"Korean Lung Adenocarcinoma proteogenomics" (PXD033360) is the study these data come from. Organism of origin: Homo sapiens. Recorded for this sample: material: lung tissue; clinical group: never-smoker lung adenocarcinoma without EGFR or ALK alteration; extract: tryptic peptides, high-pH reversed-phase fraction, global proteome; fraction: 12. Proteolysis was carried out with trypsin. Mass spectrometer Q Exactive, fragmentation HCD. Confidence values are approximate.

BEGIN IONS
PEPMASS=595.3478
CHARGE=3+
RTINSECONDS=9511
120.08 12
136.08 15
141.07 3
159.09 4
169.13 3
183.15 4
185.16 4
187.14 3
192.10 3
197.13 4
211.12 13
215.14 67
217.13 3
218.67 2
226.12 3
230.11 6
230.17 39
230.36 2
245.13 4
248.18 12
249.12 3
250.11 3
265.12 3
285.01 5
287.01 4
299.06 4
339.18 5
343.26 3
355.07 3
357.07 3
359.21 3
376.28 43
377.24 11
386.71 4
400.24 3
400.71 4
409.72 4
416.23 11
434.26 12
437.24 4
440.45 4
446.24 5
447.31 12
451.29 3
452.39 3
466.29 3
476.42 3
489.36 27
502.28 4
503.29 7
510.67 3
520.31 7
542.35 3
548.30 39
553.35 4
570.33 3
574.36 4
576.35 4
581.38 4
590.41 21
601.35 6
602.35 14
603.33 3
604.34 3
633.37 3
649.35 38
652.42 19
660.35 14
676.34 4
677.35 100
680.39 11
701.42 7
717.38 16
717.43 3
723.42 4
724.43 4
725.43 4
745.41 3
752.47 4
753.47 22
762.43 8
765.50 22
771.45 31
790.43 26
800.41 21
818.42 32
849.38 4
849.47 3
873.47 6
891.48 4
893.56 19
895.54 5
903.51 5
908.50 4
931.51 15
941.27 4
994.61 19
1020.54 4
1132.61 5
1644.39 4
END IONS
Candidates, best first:
#1 (+229.16)-FGNEITQLARPLPV, probability 99%
Elemental formula: C79[13C]4H135N20[15N]O22; Precursor error: +1.2 ppm; Intensity explained: 45%; Bond coverage: 11 of 13; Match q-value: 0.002; Protein match: Nuclear protein localization protein 4 homolog (NPLOC4, Q8TAT6); Residues: 432-445; Organism: Homo sapiens; Observed mass: 1783.022 Da
Peak assignments: 677.35 (b4+), 215.14 (y2+), 548.30 (b3+), 230.17 (intact tag), 649.35 (a4+), 790.43 (b5+), 765.50 (y7+), 652.42 (y6+), 994.61 (y9+), 893.56 (y8+), 434.26 (b2+), 120.08 (imm. F), 680.39 (b10++), 377.24 (b1+), 520.31 (a3+), 873.47 (b6-H2O+), 891.48 (b6+), 581.38 (y5+), 197.13 (y2-H2O+)